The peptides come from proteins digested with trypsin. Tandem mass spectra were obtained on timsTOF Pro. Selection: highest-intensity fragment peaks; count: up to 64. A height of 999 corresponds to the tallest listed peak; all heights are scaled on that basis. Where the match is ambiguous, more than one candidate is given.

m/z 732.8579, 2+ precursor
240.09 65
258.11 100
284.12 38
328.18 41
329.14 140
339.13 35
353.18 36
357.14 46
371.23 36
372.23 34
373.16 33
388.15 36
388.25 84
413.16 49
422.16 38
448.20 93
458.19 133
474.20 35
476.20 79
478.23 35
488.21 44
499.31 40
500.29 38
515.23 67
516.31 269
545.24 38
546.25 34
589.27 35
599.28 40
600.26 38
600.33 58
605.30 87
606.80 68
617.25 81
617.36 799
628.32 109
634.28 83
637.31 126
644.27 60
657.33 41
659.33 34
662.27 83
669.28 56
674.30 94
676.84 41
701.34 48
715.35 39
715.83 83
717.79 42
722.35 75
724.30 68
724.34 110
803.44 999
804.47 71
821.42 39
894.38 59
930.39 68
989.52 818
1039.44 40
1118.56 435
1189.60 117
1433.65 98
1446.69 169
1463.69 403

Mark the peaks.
[(388.25, "y_3"), (516.31, "y_4"), (617.36, "y_5"), (803.44, "y_6"), (989.52, "y_7"), (1118.56, "y_8"), (1189.60, "y_9"), (476.20, "b_5"), (662.27, "b_6"), (600.33, "y_5-NH3"), (637.31, "y_10-NH3(2+)"), (258.11, "b_3-H2O"), (329.14, "b_4-H2O"), (458.19, "b_5-H2O"), (634.28, "a_6"), (724.34, "p-NH3(2+)"), (373.16, "WW internal"), (488.21, "TAEW internal")]

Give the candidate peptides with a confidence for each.
SSTAEWWTQQIK
Match confidence: 99%

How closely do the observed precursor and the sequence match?
The expected m/z is 732.8595, making the error -2.2 ppm.

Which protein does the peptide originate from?
alpha-glucosidase (LOC113068422, A0A6P6MKX0, Carassius auratus), residues 1349 to 1360.

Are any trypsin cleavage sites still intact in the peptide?
Count: 0.

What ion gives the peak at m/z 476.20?
m/z 476.20 is due to b_5, that is, the first 5 residues (SSTAE), charge 1+.